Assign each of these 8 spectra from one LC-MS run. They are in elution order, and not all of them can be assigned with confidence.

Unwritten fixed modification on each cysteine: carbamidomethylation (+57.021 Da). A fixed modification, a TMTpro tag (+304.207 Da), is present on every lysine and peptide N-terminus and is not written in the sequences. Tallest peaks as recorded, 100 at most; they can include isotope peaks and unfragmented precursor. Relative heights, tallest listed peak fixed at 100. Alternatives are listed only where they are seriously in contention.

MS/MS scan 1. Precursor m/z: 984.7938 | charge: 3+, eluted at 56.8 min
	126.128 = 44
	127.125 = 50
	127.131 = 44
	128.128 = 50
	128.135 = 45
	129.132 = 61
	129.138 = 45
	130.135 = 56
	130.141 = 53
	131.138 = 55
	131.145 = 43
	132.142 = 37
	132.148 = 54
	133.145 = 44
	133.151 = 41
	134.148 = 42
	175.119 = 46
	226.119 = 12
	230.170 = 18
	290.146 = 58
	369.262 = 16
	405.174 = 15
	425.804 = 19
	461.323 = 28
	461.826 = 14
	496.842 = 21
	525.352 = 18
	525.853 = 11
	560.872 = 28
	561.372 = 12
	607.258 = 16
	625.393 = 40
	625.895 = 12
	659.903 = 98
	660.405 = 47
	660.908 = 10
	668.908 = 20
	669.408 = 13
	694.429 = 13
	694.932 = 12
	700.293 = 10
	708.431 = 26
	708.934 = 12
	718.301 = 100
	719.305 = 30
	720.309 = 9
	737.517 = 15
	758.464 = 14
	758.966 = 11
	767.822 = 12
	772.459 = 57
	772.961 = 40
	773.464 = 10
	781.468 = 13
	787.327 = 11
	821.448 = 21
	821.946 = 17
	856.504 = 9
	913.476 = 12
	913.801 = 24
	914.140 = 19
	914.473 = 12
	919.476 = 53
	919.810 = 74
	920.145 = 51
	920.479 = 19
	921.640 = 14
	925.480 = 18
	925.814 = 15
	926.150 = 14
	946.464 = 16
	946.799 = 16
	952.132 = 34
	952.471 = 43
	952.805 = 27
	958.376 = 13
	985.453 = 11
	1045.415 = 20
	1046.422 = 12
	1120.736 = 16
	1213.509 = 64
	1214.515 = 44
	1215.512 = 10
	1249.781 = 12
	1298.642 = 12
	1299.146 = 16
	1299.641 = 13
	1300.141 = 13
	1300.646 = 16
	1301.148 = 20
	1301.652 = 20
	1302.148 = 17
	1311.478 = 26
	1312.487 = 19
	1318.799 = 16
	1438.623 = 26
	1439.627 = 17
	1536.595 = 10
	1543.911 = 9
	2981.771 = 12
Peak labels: y1 +R 175.119 | y2 +D 290.146 | y3 +D 405.174 | y6 +PSE 718.301 | y12 1311.478 | y14 +PQ 1536.595 | b1 +K 737.517 | b1++ 369.262 | b2++ +L 425.804 | b3 +A 921.640 | b3++ 461.323 | b4++ +A 496.842 | b5++ +G 525.352 | b6 +A 1120.736 | b6++ 560.872 | b7 +E 1249.781 | b7++ 625.393 | b10++ +S(+79.97)PQ 821.448 | y6-H2O 700.293 | y7-H3PO4 787.327 | y10-H3PO4 1045.415 | y12-H3PO4 1213.509 | y12-H3PO4++ 607.258 | y14-H3PO4 1438.623 | b8-H3PO4 1318.799 | b8-H3PO4++ 659.903 | b9-H3PO4++ 708.431 | b10-H3PO4 1543.911 | b10-H3PO4++ 772.459 | b12-H3PO4++ 856.504 | precursor-H3PO4+++ 952.132 | int. PQ 226.119 | reporter ion 126.128 | reporter ion 127.125 | reporter ion 127.131 | reporter ion 128.128 | reporter ion 128.135 | reporter ion 129.132 | reporter ion 129.138 | reporter ion 130.135 | reporter ion 130.141 | reporter ion 131.138 | reporter ion 131.145 | reporter ion 132.142 | reporter ion 132.148 | reporter ion 133.145 | reporter ion 133.151 | reporter ion 134.148 | b3++ isotope 461.826 | b5++ isotope 525.853 | b6++ isotope 561.372 | b7++ isotope 625.895 | b8-H3PO4++ isotope 660.405 | b8-H3PO4++ 2nd isotope 660.908 | b9-H3PO4++ isotope 708.934 | y6 isotope 719.305 | y6 2nd isotope 720.309 | b10-H3PO4++ isotope 772.961 | b10-H3PO4++ 2nd isotope 773.464 | b10++ isotope 821.946 | precursor-H3PO4+++ isotope 952.471 | precursor-H3PO4+++ 2nd isotope 952.805 | y10-H3PO4 isotope 1046.422 | y12-H3PO4 isotope 1214.515 | y12-H3PO4 2nd isotope 1215.512 | y12 isotope 1312.487 | y14-H3PO4 isotope 1439.627
Best candidate: KLAAGAES(+79.97)PQPASGNS(+79.97)PSEDDR - 99%
PTMs: phosphorylation on S8 and phosphorylation on S16 | Cleavages seen: 13 of 21 | From protein: Protein kinase C epsilon type (Prkce, P16054) | Taxon: Mus musculus

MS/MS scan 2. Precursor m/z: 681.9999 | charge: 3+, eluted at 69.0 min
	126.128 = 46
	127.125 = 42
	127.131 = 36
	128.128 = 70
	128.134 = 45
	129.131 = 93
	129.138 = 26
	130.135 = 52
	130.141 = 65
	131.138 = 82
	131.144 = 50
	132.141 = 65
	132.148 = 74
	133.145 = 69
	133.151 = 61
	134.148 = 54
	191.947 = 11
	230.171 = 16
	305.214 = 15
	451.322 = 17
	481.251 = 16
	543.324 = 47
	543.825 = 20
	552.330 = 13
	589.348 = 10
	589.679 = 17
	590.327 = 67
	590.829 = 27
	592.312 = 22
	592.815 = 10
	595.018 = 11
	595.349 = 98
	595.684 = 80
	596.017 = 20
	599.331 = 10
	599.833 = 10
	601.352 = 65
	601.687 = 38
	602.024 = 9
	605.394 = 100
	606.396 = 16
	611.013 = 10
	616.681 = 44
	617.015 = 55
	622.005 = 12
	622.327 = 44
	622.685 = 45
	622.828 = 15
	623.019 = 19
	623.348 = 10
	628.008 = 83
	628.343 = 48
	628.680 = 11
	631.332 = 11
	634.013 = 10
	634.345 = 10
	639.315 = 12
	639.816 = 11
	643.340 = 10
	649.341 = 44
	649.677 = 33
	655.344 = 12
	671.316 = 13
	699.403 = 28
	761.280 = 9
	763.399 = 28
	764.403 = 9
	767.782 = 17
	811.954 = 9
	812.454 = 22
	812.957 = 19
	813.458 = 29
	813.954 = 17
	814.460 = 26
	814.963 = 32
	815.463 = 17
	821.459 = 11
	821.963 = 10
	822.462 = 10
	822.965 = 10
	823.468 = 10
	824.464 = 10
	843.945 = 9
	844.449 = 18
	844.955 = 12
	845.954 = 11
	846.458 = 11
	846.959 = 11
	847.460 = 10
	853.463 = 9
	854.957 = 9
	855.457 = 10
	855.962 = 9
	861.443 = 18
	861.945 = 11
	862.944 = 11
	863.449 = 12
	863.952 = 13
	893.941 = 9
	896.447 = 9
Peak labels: y1 +K 451.322 | y3 +PG 605.394 | y8++ 592.312 | y8-H3PO4++ 543.324 | b4-H3PO4 763.399 | b9-H3PO4++ 671.316 | precursor-H3PO4+++ 649.341 | cleaved tag 305.214 | reporter ion 126.128 | reporter ion 127.125 | reporter ion 127.131 | reporter ion 128.128 | reporter ion 128.134 | reporter ion 129.131 | reporter ion 129.138 | reporter ion 130.135 | reporter ion 130.141 | reporter ion 131.138 | reporter ion 131.144 | reporter ion 132.141 | reporter ion 132.148 | reporter ion 133.145 | reporter ion 133.151 | reporter ion 134.148 | y8-H3PO4++ isotope 543.825 | y8++ isotope 592.815 | y3 isotope 606.396 | precursor-H3PO4+++ isotope 649.677 | b4-H3PO4 isotope 764.403
Best candidate: M(+15.99)ELS(+79.97)PSRAS(+79.97)PGK - 98%
PTMs: oxidation on M1, phosphorylation on S4 and phosphorylation on S9 | Cleavages seen: 3 of 11 | From protein: Palmdelphin (Palmd, Q9JHU2) | Taxon: Mus musculus

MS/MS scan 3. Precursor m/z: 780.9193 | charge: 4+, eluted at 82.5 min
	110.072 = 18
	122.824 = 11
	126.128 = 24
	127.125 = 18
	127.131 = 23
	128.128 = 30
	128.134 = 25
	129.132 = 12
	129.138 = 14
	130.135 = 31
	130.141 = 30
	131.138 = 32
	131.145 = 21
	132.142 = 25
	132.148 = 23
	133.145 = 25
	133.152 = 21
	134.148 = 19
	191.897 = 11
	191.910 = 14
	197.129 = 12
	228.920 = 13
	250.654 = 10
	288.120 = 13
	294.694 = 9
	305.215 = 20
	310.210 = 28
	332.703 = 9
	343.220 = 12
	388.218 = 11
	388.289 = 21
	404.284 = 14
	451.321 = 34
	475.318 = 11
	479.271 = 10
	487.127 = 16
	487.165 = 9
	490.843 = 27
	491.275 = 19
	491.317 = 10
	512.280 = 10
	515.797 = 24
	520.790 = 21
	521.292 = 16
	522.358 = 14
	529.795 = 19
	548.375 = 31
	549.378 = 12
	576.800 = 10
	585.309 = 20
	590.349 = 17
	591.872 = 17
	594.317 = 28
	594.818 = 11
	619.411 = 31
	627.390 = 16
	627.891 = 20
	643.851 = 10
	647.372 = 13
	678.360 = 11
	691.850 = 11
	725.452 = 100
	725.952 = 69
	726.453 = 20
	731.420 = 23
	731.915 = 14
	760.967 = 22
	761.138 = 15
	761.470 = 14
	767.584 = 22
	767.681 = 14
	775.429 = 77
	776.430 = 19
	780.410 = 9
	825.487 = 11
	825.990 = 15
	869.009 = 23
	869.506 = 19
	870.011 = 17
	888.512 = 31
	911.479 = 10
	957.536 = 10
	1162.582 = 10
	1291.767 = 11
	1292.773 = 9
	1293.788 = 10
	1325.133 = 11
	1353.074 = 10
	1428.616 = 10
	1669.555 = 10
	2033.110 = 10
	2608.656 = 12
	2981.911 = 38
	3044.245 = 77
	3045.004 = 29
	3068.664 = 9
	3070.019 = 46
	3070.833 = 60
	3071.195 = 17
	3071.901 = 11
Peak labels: y1 +K 451.321 | y2 +P 548.375 | y3++ +K 490.843 | y5++ +SD 591.872 | y6++ +A 627.390 | y8++ +PV 725.452 | y9++ +A 760.967 | y10++ +E 825.487 | y11++ +S 869.009 | b1 +V 404.284 | b2 +A 475.318 | b3 +D 590.349 | b4 +G 647.372 | b5 +Q 775.429 | b6 +I 888.512 | b7-H3PO4 957.536 | int. SEA 288.120 | cleaved tag 305.215 | reporter ion 126.128 | reporter ion 127.125 | reporter ion 127.131 | reporter ion 128.128 | reporter ion 128.134 | reporter ion 129.132 | reporter ion 129.138 | reporter ion 130.135 | reporter ion 130.141 | reporter ion 131.138 | reporter ion 131.145 | reporter ion 132.142 | reporter ion 132.148 | reporter ion 133.145 | reporter ion 133.152 | reporter ion 134.148 | y2 isotope 549.378 | y6++ isotope 627.891 | y8++ isotope 725.952 | y8++ 2nd isotope 726.453 | y9++ isotope 761.470 | b5 isotope 776.430 | y10++ isotope 825.990 | y11++ isotope 869.506 | y11++ 2nd isotope 870.011
Best candidate: VADGQIS(+79.97)TEVSEAPVASDKPK - 90%; or VADGQIST(+79.97)EVSEAPVASDKPK - 10%
PTMs: phosphorylation on S7 | Cleavages seen: 15 of 20

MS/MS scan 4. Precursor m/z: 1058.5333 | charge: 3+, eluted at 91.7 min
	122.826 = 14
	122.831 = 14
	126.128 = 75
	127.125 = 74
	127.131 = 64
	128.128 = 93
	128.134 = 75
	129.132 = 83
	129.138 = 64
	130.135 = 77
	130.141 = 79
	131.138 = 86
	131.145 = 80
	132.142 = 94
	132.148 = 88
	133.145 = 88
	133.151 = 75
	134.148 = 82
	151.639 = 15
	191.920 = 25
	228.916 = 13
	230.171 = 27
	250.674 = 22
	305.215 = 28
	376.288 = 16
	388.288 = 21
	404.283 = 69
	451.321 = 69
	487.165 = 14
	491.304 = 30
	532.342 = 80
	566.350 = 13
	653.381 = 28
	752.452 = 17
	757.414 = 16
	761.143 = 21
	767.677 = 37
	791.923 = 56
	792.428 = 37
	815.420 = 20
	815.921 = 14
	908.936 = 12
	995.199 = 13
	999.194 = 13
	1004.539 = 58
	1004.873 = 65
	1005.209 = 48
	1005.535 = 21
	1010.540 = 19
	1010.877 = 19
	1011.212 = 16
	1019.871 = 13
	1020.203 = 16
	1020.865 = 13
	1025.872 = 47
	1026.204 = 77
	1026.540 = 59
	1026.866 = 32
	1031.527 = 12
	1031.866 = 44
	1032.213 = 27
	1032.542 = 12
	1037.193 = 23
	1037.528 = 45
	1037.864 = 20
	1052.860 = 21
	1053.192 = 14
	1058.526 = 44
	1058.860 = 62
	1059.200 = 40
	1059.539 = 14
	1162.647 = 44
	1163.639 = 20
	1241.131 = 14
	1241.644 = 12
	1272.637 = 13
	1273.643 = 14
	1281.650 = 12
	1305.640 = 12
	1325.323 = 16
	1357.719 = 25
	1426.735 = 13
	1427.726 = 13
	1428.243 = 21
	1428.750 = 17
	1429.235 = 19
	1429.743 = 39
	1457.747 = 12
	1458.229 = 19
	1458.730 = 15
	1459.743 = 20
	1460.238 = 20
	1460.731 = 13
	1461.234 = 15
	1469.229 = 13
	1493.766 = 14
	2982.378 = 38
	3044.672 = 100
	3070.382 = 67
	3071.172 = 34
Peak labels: y1 +K 451.321 | y2 +D 566.350 | y3 +S 653.381 | y4 +V 752.452 | y8 1162.647 | y11 +PSM(+15.99) 1493.766 | y13++ +RS(+79.97) 908.936 | b1 +V 404.283 | b2 +Q 532.342 | b9 1357.719 | b10++ +R 757.414 | y20-H3PO4++ 1272.637 | b11-H3PO4++ 791.923 | a1 376.288 | precursor-H3PO4+++ 1025.872 | precursor-CH4SO+++ 1037.193 | precursor-NH3+++ 1052.860 | precursor+++ 1058.526 | cleaved tag 305.215 | reporter ion 126.128 | reporter ion 127.125 | reporter ion 127.131 | reporter ion 128.128 | reporter ion 128.134 | reporter ion 129.132 | reporter ion 129.138 | reporter ion 130.135 | reporter ion 130.141 | reporter ion 131.138 | reporter ion 131.145 | reporter ion 132.142 | reporter ion 132.148 | reporter ion 133.145 | reporter ion 133.151 | reporter ion 134.148 | b11-H3PO4++ isotope 792.428 | precursor-H3PO4+++ isotope 1026.204 | precursor-H3PO4+++ 2nd isotope 1026.540 | precursor-H3PO4+++ 3rd isotope 1026.866 | precursor-CH4SO+++ isotope 1037.528 | precursor-CH4SO+++ 2nd isotope 1037.864 | precursor-NH3+++ isotope 1053.192 | precursor+++ isotope 1058.860 | precursor+++ 2nd isotope 1059.200 | precursor+++ 3rd isotope 1059.539
Best candidate: VQPEIEELDRS(+79.97)PSM(+15.99)PGQQVSDK - 99%
PTMs: phosphorylation on S11 and oxidation on M14 | Cleavages seen: 10 of 21 | From protein: Synaptotagmin-5 (Syt5, Q9R0N5) | Taxon: Mus musculus

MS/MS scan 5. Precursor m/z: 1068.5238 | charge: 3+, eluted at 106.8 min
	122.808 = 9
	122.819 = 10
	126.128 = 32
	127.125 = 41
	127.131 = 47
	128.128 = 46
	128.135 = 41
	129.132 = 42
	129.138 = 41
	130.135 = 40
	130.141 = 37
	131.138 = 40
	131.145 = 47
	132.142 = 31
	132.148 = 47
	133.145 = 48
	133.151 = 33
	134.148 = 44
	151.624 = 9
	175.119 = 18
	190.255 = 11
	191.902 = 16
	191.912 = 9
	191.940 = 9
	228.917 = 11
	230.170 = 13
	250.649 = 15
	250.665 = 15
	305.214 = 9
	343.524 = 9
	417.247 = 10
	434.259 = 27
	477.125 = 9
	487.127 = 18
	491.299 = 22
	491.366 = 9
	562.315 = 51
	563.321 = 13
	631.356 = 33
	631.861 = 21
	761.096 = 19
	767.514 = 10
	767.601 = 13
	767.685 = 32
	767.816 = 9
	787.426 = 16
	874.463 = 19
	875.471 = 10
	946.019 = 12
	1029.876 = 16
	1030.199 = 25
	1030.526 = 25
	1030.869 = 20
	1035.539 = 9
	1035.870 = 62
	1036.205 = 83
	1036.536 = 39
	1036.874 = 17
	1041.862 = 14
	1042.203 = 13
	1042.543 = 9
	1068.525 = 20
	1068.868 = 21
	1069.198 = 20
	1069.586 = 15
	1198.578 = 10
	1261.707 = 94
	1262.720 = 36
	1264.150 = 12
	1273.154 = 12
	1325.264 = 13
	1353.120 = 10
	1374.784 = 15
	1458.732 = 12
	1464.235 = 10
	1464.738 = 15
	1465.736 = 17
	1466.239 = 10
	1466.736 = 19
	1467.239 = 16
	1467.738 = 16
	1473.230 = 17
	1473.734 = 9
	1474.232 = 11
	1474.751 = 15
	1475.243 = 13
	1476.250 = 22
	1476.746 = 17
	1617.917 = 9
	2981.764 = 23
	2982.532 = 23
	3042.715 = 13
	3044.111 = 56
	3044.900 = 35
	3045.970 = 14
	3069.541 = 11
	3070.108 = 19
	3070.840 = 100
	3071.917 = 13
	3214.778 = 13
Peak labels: y1 +R 175.119 | y3 +LE 417.247 | y8 1261.707 | y8++ 631.356 | y9 +L 1374.784 | b1 +E 434.259 | b2 +Q 562.315 | b4 +PQ 787.426 | b5 +S 874.463 | precursor-H3PO4+++ 1035.870 | precursor+++ 1068.525 | cleaved tag 305.214 | reporter ion 126.128 | reporter ion 127.125 | reporter ion 127.131 | reporter ion 128.128 | reporter ion 128.135 | reporter ion 129.132 | reporter ion 129.138 | reporter ion 130.135 | reporter ion 130.141 | reporter ion 131.138 | reporter ion 131.145 | reporter ion 132.142 | reporter ion 132.148 | reporter ion 133.145 | reporter ion 133.151 | reporter ion 134.148 | b2 isotope 563.321 | y8++ isotope 631.861 | b5 isotope 875.471 | precursor-H3PO4+++ isotope 1036.205 | precursor-H3PO4+++ 2nd isotope 1036.536 | precursor-H3PO4+++ 3rd isotope 1036.874 | precursor+++ isotope 1068.868 | precursor+++ 2nd isotope 1069.198 | y8 isotope 1262.720
Best candidate: EQPQSSSGES(+79.97)WELLPGKEELER - 50%; or EQPQSS(+79.97)SGESWELLPGKEELER - 20%; or EQPQSSS(+79.97)GESWELLPGKEELER - 15%
From protein: E3 ubiquitin-protein ligase Praja-1 (Pja1, O55176) | Taxon: Mus musculus

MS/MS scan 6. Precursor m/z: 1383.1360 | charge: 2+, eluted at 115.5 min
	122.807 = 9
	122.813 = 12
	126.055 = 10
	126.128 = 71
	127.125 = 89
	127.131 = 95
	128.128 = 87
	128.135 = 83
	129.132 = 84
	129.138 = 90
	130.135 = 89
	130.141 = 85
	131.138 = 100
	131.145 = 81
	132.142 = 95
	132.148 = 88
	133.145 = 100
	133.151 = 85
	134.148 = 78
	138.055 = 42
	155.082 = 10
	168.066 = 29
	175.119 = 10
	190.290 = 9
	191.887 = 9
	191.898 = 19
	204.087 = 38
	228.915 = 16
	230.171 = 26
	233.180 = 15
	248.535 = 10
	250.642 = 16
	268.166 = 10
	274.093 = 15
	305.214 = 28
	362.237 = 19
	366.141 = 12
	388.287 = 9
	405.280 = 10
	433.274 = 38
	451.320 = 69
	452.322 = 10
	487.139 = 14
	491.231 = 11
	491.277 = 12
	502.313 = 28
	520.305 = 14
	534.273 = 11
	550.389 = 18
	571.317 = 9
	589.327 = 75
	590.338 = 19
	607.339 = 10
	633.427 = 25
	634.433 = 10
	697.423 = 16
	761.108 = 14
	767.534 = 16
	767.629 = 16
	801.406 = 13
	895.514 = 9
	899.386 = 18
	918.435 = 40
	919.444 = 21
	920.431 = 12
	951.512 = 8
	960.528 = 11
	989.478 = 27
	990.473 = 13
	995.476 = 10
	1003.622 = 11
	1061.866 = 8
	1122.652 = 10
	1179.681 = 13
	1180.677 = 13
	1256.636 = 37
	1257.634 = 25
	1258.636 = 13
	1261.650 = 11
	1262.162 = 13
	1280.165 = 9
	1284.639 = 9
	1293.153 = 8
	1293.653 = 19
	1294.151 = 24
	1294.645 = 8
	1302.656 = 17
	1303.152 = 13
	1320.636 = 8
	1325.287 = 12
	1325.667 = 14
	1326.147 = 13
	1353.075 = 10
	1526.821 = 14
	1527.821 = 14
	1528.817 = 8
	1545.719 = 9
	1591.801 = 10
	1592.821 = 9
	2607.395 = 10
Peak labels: y1 +K 451.320 | y2 +V 550.389 | y3 +M(+15.99) 697.423 | b1 +G 362.237 | b2 +A 433.274 | b3 +S 520.305 | b6 +S(+79.97)PD 899.386 | y3-CH4SO 633.427 | y8-CH4SO 1122.652 | y12-CH4SO 1526.821 | b4-H3PO4 589.327 | b6-H3PO4 801.406 | a2 405.280 | cleaved tag 305.214 | reporter ion 126.128 | reporter ion 127.125 | reporter ion 127.131 | reporter ion 128.128 | reporter ion 128.135 | reporter ion 129.132 | reporter ion 129.138 | reporter ion 130.135 | reporter ion 130.141 | reporter ion 131.138 | reporter ion 131.145 | reporter ion 132.142 | reporter ion 132.148 | reporter ion 133.145 | reporter ion 133.151 | reporter ion 134.148 | y1 isotope 452.322 | y3-CH4SO isotope 634.433 | y12-CH4SO isotope 1527.821 | y12-CH4SO 2nd isotope 1528.817
Best candidate: GASS(+79.97)PDM(+15.99)EPSYGGGLFDM(+15.99)VK - 98%
PTMs: phosphorylation on S4, oxidation on M7 and oxidation on M18 | Cleavages seen: 7 of 19 | From protein: Auxilin (Dnajc6, Q80TZ3) | Taxon: Mus musculus

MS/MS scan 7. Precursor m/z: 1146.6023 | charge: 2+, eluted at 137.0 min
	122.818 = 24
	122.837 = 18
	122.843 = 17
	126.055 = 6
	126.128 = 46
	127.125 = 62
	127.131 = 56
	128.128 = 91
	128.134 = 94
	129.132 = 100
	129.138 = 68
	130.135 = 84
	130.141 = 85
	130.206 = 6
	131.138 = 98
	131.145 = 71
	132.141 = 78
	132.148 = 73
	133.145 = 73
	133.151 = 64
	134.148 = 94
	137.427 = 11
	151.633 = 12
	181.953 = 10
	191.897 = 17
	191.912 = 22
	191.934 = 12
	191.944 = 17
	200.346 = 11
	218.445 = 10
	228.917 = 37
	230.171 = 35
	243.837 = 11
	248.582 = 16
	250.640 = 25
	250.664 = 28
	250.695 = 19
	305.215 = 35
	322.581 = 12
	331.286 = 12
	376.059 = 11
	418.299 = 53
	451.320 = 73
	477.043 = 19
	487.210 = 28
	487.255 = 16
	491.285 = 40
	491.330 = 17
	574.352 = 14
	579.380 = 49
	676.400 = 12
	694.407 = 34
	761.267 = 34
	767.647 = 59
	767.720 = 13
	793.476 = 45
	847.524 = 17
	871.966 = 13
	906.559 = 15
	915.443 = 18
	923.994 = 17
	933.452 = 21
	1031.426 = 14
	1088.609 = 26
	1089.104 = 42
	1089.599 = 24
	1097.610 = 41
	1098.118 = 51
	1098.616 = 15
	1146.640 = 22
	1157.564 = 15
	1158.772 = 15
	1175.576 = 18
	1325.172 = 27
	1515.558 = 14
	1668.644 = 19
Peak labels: y1 +K 451.320 | y2 +Q 579.380 | y3 +D 694.407 | y4 +V 793.476 | y5 +I 906.559 | b1 +L 418.299 | b6 1031.426 | y3-H2O 676.400 | b3-H3PO4 574.352 | b6-H3PO4 933.452 | b8-H3PO4 1175.576 | precursor-H3PO4++ 1097.610 | cleaved tag 305.215 | reporter ion 126.128 | reporter ion 127.125 | reporter ion 127.131 | reporter ion 128.128 | reporter ion 128.134 | reporter ion 129.132 | reporter ion 129.138 | reporter ion 130.135 | reporter ion 130.141 | reporter ion 131.138 | reporter ion 131.145 | reporter ion 132.141 | reporter ion 132.148 | reporter ion 133.145 | reporter ion 133.151 | reporter ion 134.148 | precursor-H3PO4++ isotope 1098.118 | precursor-H3PO4++ 2nd isotope 1098.616
Best candidate: LSS(+79.97)DEDLEIIVDQK - 85%; or LS(+79.97)SDEDLEIIVDQK - 15%
PTMs: phosphorylation on S3 | Cleavages seen: 7 of 13

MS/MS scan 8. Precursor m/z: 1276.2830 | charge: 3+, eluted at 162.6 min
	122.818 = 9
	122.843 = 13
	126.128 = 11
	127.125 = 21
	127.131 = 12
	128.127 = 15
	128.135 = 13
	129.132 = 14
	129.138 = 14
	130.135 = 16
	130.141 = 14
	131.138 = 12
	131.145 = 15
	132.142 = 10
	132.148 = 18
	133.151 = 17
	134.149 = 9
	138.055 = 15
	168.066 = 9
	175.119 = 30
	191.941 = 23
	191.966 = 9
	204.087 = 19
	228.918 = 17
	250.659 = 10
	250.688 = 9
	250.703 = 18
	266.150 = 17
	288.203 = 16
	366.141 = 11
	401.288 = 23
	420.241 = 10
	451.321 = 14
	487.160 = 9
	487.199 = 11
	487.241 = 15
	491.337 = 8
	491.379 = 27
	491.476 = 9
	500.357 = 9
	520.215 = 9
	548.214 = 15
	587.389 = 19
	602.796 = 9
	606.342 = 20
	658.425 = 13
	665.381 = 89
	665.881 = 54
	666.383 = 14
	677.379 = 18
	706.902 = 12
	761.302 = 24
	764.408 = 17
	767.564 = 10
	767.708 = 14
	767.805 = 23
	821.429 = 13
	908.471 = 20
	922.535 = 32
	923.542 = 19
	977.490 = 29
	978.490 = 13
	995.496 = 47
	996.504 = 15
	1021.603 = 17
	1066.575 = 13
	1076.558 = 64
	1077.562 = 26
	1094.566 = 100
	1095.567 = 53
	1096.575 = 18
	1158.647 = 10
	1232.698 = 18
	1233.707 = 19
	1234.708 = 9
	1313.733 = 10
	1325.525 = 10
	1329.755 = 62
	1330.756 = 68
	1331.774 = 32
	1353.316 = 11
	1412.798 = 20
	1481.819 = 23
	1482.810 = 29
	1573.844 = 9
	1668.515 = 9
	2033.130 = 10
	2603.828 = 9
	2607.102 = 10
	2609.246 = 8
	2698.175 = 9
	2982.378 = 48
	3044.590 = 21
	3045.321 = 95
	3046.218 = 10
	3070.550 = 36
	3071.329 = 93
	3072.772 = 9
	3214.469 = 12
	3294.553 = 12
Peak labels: y1 +R 175.119 | y2 +L 288.203 | y3 +I 401.288 | y4 +V 500.357 | y5 +S 587.389 | y6 +A 658.425 | y8 +TY 922.535 | y9 +V 1021.603 | y11 +PN 1232.698 | y12 +P 1329.755 | y12++ 665.381 | b1 +D 420.241 | b3 +SV 606.342 | b4 +A 677.379 | b5 +S 764.408 | b6 +G 821.429 | b7 +S 908.471 | b8 +S 995.496 | b9 +V 1094.566 | y13-H3PO4 1412.798 | y13-H3PO4++ 706.902 | b8-H2O 977.490 | b9-H2O 1076.558 | a9 1066.575 | int. PSS(+79.97)PV 548.214 | reporter ion 126.128 | reporter ion 127.125 | reporter ion 127.131 | reporter ion 128.127 | reporter ion 128.135 | reporter ion 129.132 | reporter ion 129.138 | reporter ion 130.135 | reporter ion 130.141 | reporter ion 131.138 | reporter ion 131.145 | reporter ion 132.142 | reporter ion 132.148 | reporter ion 133.151 | reporter ion 134.149 | y12++ isotope 665.881 | y12++ 2nd isotope 666.383 | y8 isotope 923.542 | b8-H2O isotope 978.490 | b8 isotope 996.504 | b9-H2O isotope 1077.562 | b9 isotope 1095.567 | b9 2nd isotope 1096.575 | y11 isotope 1233.707 | y11 2nd isotope 1234.708 | y12 isotope 1330.756
Best candidate: DSVASGSSVPSS(+79.97)PVSESVLCT(+79.97)PPNVTYASVILR - 60%; or DSVASGSSVPS(+79.97)SPVSESVLCT(+79.97)PPNVTYASVILR - 10%; or DSVASGSSVPSSPVSES(+79.97)VLCT(+79.97)PPNVTYASVILR - 10%; or DSVASGSSVPSSPVS(+79.97)ESVLCT(+79.97)PPNVTYASVILR - 10%
From protein: Metabotropic glutamate receptor 1 (Grm1, P97772) | Taxon: Mus musculus

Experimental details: Sample source (organism): Mus musculus. Whole brains snap-frozen, trypsin-digested, fractionated by solid-phase extraction; phosphopeptides enriched by site-specific antibody immunoaffinity (protein A beads); LC-MS/MS on Orbitrap Fusion. Sample details: material: whole brain; time: postnatal day 21; extract: phosphopeptide immunoaffinity enrichment. Protease used: trypsin. Spectra were acquired by HCD fragmentation; the instrument was Orbitrap Fusion.